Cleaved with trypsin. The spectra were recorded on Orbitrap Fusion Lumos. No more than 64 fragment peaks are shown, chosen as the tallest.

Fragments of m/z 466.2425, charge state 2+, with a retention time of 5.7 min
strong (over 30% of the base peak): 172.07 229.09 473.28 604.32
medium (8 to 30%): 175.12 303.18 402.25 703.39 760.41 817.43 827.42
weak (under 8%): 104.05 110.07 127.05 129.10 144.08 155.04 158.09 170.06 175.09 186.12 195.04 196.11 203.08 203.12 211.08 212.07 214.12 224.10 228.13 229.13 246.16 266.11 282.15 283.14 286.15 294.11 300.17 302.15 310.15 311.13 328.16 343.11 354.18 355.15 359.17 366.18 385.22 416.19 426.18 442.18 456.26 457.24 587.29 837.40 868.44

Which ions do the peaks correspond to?
104.05 is imm. M, 144.08 is a2, 155.04 is b2-NH3, 158.09 is y1-NH3, 172.07 is b2, 175.09 is internal MA-CO, 175.12 is y1, 203.08 is internal MA, 211.08 is b3-H2O, 212.07 is b3-NH3, 214.12 is internal GGV, 228.13 is internal AVG, 229.09 is b3, 229.13 is y2-NH3, 246.16 is y2, 286.15 is y3-NH3, 300.17 is a4, 302.15 is internal VMA, 303.18 is y3, 310.15 is b4-H2O, 311.13 is b4-NH3, 328.16 is b4, 359.17 is internal GVMA, 385.22 is y4-NH3, 402.25 is y4, 442.18 is b5-NH3, 456.26 is y5-NH3, 473.28 is y5, 587.29 is y6-NH3, 604.32 is y6, 703.39 is y7, 760.41 is y8, 817.43 is y9

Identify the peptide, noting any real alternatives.
NGGVMAVGAR 99%

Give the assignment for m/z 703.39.
m/z 703.39 represents y7, namely the last 7 residues (VMAVGAR), charge 1+.

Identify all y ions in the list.
y1, y2, y3, y4, y5, y6, y7, y8 and y9.

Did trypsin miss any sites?
Missed cleavages: none.

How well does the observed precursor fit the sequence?
The computed m/z is 466.2425; the error is therefore -0.1 ppm.